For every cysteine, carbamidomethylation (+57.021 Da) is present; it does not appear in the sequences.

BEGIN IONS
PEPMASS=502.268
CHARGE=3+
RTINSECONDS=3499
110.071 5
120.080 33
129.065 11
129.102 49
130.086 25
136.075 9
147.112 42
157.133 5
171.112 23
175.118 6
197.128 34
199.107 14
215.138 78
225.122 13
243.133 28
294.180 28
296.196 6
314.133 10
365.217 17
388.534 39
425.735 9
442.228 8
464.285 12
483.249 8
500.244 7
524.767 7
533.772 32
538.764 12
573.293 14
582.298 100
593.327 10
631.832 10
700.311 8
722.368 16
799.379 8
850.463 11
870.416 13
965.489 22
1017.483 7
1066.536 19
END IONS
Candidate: EIVPTDKEEVAFK (prob. 99%)
Formula: C68H109N15O23
Intensity explained: 89%
Measured neutral mass: 1503.782 Da
Matched peaks:
ion	m/z
immonium F	120.080
y1-H2O+	129.102
y1-NH3+	130.086
y1+	147.112
int(VA)	171.112
int(VP)	197.128
int(PT)	199.107
a2+	215.138
b2-H2O+	225.122
b2+	243.133
y2+	294.180
int(PTD)	314.133
y3+	365.217
y10+++	388.534
y7++	425.735
int(PTDK)	442.228
y4+	464.285
y8++	483.249
y9-H2O++	524.767
y9++	533.772
y10-H2O++	573.293
y10++	582.298
y5+	593.327
y11++	631.832
int(PTDKEE)	700.311
y6+	722.368
y7+	850.463
y8+	965.489
y9+	1066.536

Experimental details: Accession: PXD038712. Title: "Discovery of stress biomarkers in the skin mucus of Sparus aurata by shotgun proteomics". Taxonomy: Sparus aurata. Experimental condition: material: skin mucus; treatment: repeated net-handling. Digestion enzyme: trypsin. These spectra were measured on Q Exactive.